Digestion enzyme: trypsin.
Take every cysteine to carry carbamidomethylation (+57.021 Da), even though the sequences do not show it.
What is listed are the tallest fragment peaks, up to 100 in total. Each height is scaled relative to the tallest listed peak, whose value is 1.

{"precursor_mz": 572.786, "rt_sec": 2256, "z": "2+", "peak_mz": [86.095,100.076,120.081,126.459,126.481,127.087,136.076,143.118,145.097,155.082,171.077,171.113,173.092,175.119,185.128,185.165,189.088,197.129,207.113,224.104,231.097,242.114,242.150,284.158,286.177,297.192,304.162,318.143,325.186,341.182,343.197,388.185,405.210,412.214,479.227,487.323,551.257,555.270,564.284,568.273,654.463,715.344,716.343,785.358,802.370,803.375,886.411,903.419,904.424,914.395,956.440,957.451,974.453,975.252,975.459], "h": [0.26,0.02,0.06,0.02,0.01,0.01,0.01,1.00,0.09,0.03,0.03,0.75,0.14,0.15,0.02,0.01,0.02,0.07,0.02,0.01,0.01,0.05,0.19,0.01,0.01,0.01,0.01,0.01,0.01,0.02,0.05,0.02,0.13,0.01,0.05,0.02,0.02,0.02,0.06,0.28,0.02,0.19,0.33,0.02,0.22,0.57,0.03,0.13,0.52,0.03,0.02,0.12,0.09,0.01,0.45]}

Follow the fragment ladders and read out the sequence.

Precursor at m/z 572.786 and 2+, hence neutral mass 1143.557 Da.

y series, read from the C-terminus, starting from water plus a proton (19.018):
y1 175.119: +156.101 = R
y2 304.162: +129.043 = E
y3 405.210: +101.048 = T
y4 568.273: +163.063 = Y
y5 715.344: +147.071 = F
y6 802.370: +87.026 = S
y7 903.419: +101.049 = T
y8 974.453: +71.034 = A
Subtract the last y ion from the whole peptide (MH+): 170.11 = a gap that could be A + V, or G + L/I

From the N-terminus, the b series, with one proton (1.007) as its origin:
b2 171.113: +170.106 = a gap that could be A + V, or G + L/I
b3 242.150: +71.037 = A
b4 343.197: +101.047 = T

Result: <gap 170.106>ATSFYTER, incomplete where a mass is shown.

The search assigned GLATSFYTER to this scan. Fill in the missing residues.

GL weighs 170.106, for the gap of 170.106.
Whole peptide: calculated 1143.556 Da, measured 1143.557.

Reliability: 0.99
Peaks accounted for:
143.118: a2
171.113: b2
568.273: y4
86.095: imm L/I
802.370: y6
715.344: y5
242.150: b3
175.119: y1
173.092: internal AT
405.210: y3
903.419: y7
145.097: internal AT-CO
974.453: y8
120.081: imm F
343.197: b4
171.077: internal TS-H2O
155.082: internal AT-H2O
388.185: y3-NH3
956.440: y8-H2O
185.128: internal LA
189.088: internal TS
304.162: y2
136.076: imm Y
286.177: internal LAT
325.186: b4-H2O
412.214: b5-H2O
231.097: internal TE